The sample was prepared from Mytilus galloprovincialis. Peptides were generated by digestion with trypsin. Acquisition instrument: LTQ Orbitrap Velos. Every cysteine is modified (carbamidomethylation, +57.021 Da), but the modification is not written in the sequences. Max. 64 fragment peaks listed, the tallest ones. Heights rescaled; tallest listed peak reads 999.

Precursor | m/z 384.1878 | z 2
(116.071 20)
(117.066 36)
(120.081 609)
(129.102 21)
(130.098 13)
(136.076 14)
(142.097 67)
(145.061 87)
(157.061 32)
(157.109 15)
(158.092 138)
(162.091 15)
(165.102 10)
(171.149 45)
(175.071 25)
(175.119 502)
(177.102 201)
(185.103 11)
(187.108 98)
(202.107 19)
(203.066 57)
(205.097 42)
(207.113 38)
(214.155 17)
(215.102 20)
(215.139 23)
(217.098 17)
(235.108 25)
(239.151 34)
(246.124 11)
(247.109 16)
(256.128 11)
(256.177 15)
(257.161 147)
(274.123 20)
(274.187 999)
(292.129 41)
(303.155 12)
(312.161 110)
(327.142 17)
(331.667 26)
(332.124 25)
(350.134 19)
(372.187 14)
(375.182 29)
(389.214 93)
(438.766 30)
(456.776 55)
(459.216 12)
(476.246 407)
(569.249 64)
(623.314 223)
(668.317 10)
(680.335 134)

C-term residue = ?
R = arginine.

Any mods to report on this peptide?
Negative.

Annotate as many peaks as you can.
y1	175.119
y2	274.187
y3	389.214
y4	476.246
y5	623.314
y5(2+)	312.161
y6	680.335
b2	145.061
b3	292.129
y1-H2O	157.109
y1-NH3	158.092
y2-H2O	256.177
y2-NH3	257.161
y3-NH3	372.187
y4-NH3	459.216
y5-H2O(2+)	303.155
y6-H2O(2+)	331.667
a2	117.066
prec-H2O(2+)	375.182
int SD-CO	175.071
int GF-CO	177.102
int DV-CO	187.108
int SD	203.066
int GF	205.097
int FS-CO	207.113
int DV	215.102
int FS-H2O	217.098
int FS	235.108
int FSD-H2O	332.124
int FSD	350.134
imm. F	120.081

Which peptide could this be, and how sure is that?
SGFSDVR (almost certain)

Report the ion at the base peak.
The annotation at m/z 274.187 is y2, which stands for the last 2 residues (VR), charge 1+.

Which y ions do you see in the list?
y1, y2, y3, y4, y5 and y6.